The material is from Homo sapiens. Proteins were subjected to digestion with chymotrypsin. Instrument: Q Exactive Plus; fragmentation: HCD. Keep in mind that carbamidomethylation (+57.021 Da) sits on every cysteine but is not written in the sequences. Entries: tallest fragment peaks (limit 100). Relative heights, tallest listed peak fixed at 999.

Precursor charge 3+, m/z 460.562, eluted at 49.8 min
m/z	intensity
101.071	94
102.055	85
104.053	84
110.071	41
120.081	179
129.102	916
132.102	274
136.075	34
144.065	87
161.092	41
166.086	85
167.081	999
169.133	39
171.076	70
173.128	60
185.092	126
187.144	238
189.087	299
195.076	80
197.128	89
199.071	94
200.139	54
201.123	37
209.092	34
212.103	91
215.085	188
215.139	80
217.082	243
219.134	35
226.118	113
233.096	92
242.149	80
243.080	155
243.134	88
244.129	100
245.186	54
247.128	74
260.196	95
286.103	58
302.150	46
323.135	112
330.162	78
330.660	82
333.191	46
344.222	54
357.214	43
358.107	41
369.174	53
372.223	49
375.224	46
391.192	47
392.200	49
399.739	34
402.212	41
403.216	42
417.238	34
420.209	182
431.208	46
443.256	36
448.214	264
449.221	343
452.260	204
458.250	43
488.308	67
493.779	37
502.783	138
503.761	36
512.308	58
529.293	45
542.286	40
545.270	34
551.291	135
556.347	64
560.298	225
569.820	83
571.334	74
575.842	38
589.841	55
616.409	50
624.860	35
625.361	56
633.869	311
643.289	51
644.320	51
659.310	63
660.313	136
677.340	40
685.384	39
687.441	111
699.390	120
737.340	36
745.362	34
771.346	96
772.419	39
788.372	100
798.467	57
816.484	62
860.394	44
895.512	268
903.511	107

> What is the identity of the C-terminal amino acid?
The residue is leucine or isoleucine (L/I).

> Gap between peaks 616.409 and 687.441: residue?
The match is alanine (A): gap 71.032, residue mass 71.037.

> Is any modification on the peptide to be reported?
No, nothing to report.

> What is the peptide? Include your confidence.
EMDTSEAKLDKL - 0.99

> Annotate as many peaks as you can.
132.10 -> y1; 260.20 -> y2; 375.22 -> y3; 488.31 -> y4; 616.41 -> y5; 687.44 -> y6; 344.22 -> y6 2+; 816.48 -> y7; 903.51 -> y8; 452.26 -> y8 2+; 502.78 -> y9 2+; 560.30 -> y10 2+; 357.21 -> y3-H2O; 798.47 -> y7-H2O; 399.74 -> y7-H2O 2+; 443.26 -> y8-H2O 2+; 493.78 -> y9-H2O 2+; 551.29 -> y10-H2O 2+; 243.08 -> b2-H2O; 358.11 -> b3-H2O; 102.06 -> a1; 233.10 -> a2; 104.05 -> imm M